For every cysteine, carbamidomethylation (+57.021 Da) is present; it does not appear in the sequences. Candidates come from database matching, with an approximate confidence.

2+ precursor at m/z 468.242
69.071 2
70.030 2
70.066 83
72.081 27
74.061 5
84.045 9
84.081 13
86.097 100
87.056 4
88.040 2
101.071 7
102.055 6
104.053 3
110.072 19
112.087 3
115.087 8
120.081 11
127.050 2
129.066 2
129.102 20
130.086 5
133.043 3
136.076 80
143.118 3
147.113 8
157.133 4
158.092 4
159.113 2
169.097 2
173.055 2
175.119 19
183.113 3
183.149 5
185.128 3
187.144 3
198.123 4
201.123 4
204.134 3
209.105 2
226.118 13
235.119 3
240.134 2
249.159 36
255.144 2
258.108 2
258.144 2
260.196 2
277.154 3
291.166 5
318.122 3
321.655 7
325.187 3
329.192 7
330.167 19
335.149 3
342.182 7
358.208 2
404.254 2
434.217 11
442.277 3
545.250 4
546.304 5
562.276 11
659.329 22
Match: LYPQVCR (prob. 98%)
Chemical formula: C41H66N12O11S
Bond coverage: 5 of 6
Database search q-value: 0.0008
Organism: Ovis aries
Order not shown by the fragments: L1-Y2
Interpreted peaks: 175.119 (y_1), 335.149 (y_2), 434.217 (y_3), 562.276 (y_4), 659.329 (y_5), 330.167 (y_5²⁺), 277.154 (b_2), 158.092 (y_1-NH3), 318.122 (y_2-NH3), 545.250 (y_4-NH3), 321.655 (y_5-NH3²⁺), 249.159 (a_2), 198.123 (int(PQ-CO)), 226.118 (int(PQ)), 325.187 (int(PQV)), 70.066 (P immonium), 72.081 (V immonium), 84.045 (Q-NH3 immonium), 86.097 (L/I immonium), 101.071 (Q immonium), 112.087 (R-NH3 immonium), 133.043 (C(cam) immonium), 136.076 (Y immonium)

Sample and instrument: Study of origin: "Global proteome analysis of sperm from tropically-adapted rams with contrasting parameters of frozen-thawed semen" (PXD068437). Sampled organism(s): Ovis aries. Recorded for this sample: strain: hair sheep. The protease used was trypsin. Acquired on Q Exactive Plus.